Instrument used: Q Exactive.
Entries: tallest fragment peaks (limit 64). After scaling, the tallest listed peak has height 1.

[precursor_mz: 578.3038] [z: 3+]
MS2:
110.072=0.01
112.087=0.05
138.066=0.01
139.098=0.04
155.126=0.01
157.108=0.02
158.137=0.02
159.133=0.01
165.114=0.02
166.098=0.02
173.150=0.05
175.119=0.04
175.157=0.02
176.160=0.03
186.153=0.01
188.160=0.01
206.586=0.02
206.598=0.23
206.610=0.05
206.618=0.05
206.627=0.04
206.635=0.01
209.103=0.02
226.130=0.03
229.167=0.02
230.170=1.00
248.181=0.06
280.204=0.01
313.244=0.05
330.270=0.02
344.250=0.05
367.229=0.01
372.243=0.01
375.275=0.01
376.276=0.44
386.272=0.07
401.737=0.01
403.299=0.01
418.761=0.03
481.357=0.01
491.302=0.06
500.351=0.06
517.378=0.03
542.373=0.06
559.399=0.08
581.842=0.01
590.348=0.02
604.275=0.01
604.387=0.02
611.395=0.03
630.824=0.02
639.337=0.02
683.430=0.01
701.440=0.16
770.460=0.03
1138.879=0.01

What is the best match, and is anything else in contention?
[TMT6plex]-RRS[Phospho]RS[Phospho]PLDK[TMT6plex] - 99%

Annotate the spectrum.
y1 (376.276), y2 (491.302), y3 (604.387), y4 (701.440), b1 (386.272), b2 (542.373), y4-H2O (683.430), y5-H3PO4 (770.460), b3-H3PO4 (611.395), immonium R-NH3 (112.087), intact tag (230.170)